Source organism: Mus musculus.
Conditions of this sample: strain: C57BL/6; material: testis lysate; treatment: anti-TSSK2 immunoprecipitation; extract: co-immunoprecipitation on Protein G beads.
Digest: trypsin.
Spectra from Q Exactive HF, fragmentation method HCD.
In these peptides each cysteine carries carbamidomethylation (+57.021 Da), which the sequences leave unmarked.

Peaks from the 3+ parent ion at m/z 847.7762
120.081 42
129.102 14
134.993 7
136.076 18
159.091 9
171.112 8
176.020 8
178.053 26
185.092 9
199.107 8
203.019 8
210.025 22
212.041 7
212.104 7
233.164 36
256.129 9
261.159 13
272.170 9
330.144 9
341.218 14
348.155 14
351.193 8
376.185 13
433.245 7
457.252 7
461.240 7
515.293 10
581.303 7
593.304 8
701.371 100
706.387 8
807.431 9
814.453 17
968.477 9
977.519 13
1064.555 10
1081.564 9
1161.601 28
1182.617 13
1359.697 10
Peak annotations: 272.17 = y_2; 457.25 = y_5; 701.37 = y_7; 351.19 = y_7^2; 814.45 = y_8; 977.52 = y_9; 1064.56 = y_10; 1161.60 = y_11; 581.30 = y_11^2; 1359.70 = y_13; 261.16 = b_2; 376.19 = b_3; 968.48 = b_9; 1081.56 = b_10; 1182.62 = b_11; 233.16 = a_2; 171.11 = internal PT-CO; 185.09 = internal PS; 199.11 = internal PT; 256.13 = internal PTG; 330.14 = internal PSY-H2O; 348.16 = internal PSY; 461.24 = internal PSYL; 593.30 = internal PTGSHL; 120.08 = imm F; 136.08 = imm Y
Proposed peptide: FLDPTGSHLITPTPSYLPFGAGPR
Assignment confidence: confident
Calculated monoisotopic mass: 2540.3064 Da
Precursor error: +0.2 ppm
Bond coverage: 12 of 23
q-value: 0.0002
Protein match: Steroid 17-alpha-hydroxylase/17,20 lyase (Cyp17a1, P27786)
Location: 416-439
Species: Mus musculus
Measured neutral mass: 2540.307 Da
Order not fixed by the main ion series: F1-L2, P4-L9, P12-T13, P18-F19, G20-G22, P23-R24